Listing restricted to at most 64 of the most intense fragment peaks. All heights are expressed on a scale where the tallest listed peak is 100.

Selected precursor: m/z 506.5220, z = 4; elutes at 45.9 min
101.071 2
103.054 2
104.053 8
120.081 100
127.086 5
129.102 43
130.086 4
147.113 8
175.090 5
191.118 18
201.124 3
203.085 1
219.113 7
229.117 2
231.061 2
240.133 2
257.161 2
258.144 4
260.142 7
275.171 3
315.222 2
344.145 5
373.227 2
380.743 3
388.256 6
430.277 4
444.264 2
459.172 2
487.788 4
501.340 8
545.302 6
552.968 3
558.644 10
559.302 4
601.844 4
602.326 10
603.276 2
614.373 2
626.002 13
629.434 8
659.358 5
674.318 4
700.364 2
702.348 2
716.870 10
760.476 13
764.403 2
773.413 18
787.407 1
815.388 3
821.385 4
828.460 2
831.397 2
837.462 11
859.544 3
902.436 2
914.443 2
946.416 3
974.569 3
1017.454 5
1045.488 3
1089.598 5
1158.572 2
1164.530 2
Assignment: FAMKLDDLDDVMKILQK
ID confidence: 0.99
Competing matches: nothing close
PTMs: none
Elemental formula: C90H151N21O27S2
Share of listed intensity explained: 89%
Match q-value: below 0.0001
From protein: Uncharacterized protein (Amuc_0126, B2ULS6)
Protein positions: 482-498
Neutral mass: 2022.059 Da
Order taken from the database: none
Fragment annotation:
101.071: immonium Q
104.053: immonium M
120.081: immonium F
129.102: y1-H2O
130.086: y1-NH3
147.113: y1
175.090: int(AM-CO)
191.118: a2
201.124: int(LD-CO)
203.085: int(AM)
219.113: b2
229.117: int(LD)
231.061: int(DD)
257.161: y2-H2O
258.144: y2-NH3
260.142: int(MK)
275.171: y2
315.222: y5^2
344.145: int(LDD)
373.227: int(MKL)
380.743: y6^2
388.256: y3
430.277: y7^2
444.264: int(AMKL)
459.172: int(DDLD)
487.788: y8^2
501.340: y4
545.302: y9^2
558.644: y14^3
601.844: y10^2
602.326: y15^3
626.002: y16^3
629.434: y5
659.358: y11^2
716.870: y12^2
760.476: y6
764.403: y13-H2O^2
773.413: y13^2
821.385: b7
828.460: y14-H2O^2
837.462: y14^2
859.544: y7
974.569: y8
1089.598: y9
1164.530: b10

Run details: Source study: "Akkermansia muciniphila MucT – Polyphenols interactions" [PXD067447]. The analysed material came from Akkermansia muciniphila ATCC BAA-835. Recorded for this sample: strain: MucT (ATCC BAA-835); material: cells; medium: basal medium; treatment: vehicle control; time: 21 h. Proteins were digested with trypsin. Acquisition: HCD on Orbitrap Exploris 480.